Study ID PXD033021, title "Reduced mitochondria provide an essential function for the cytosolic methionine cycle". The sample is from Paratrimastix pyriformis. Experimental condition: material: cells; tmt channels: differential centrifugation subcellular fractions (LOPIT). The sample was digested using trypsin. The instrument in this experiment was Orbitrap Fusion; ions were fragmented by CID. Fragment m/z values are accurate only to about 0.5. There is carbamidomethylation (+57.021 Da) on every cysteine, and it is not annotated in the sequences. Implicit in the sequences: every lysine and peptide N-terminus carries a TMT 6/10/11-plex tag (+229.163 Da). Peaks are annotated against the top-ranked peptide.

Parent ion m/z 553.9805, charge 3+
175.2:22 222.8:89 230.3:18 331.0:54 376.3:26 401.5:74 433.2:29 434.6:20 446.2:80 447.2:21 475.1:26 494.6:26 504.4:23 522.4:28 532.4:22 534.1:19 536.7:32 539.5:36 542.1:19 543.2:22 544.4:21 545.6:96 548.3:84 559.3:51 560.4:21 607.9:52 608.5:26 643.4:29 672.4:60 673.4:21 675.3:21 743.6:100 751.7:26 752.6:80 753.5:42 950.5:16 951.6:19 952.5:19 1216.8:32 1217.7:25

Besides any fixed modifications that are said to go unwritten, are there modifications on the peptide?
None.

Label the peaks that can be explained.
175.2 [y1 +R], 222.8 [y3^2 +IR], 494.6 [y8^2], 607.9 [y10^2 +LI], 446.2 [b2 +TD], 672.4 [b4 +LI], 743.6 [b11^2], 643.4 [y5-NH3], 559.3 [y4 or b3], 548.3 [prec-H2O^3], 447.2 [b2 iso1], 673.4 [b4 iso1]

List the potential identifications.
TDLIQAETDIRR [high, 99%]

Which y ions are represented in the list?
y1, y3, y8 and y10.

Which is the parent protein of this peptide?
non-specific serine/threonine protein kinase (PAPYR_9450, A0ABQ8U8A2), residues 439 to 450.